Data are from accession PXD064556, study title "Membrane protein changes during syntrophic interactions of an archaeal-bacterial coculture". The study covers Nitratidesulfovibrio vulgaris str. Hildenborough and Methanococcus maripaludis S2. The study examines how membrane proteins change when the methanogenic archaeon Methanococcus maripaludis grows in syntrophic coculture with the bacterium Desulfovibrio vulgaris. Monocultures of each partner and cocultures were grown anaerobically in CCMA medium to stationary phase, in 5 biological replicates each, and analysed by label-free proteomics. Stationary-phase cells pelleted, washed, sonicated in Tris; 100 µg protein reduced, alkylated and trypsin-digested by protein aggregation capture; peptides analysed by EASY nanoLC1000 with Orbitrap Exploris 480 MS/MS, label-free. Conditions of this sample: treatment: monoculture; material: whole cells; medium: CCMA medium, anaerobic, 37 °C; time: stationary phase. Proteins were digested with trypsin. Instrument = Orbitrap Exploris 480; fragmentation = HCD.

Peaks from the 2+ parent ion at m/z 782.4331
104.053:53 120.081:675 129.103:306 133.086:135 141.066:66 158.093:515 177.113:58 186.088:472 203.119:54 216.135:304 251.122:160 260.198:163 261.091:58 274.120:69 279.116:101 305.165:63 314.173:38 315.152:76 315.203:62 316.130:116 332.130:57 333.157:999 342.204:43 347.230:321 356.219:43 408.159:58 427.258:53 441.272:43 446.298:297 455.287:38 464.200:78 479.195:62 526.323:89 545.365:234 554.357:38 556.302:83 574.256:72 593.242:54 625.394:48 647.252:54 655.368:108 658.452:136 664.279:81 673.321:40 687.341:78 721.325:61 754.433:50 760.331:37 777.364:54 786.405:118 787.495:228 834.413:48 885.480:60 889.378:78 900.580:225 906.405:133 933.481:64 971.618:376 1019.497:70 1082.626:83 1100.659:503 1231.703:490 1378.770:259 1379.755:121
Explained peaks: y2 at 260.20 | y3 at 347.23 | y4 at 446.30 | y5 at 545.37 | y6 at 658.45 | y7 at 787.50 | y8 at 900.58 | y9 at 971.62 | y10 at 1100.66 | y11 at 1231.70 | y12 at 1378.77 | b2 at 186.09 | b3 at 333.16 | b4 at 464.20 | b5 at 593.24 | b6 at 664.28 | b7 at 777.36 | b8 at 906.41 | b9 at 1019.50 | b3-NH3 at 316.13 | b6-NH3 at 647.25 | b7-NH3 at 760.33 | b8-NH3 at 889.38 | a2 at 158.09 | a3 at 305.17 | SK internal at 216.14 | FM-CO internal at 251.12 | ME internal at 261.09 | FM internal at 279.12 | EAL internal at 314.17 | VSK internal at 315.20 | MEA internal at 332.13 | EIV internal at 342.20 | LEI internal at 356.22 | FME internal at 408.16 | ALEI internal at 427.26 | EIVV internal at 441.27 | LEIV internal at 455.29 | AFME internal at 479.20 | imm(M) at 104.05 | imm(F) at 120.08
Proposed peptides: {"NAFMEALEIVVSKI": "almost certain, 99%"}
Mods: none
Theoretical neutral mass: 1562.8378 Da
Error: +8.8 ppm
Share of listed intensity explained: 80%
Cleavages seen: 11 of 13
Protein match: Conserved hypothetical archaeal protein (MMP1499, Q6LX53)
Protein's organism: Methanococcus maripaludis
Observed mass: 1562.852 Da
Order not fixed by the main ion series: N1-A2, K13-I14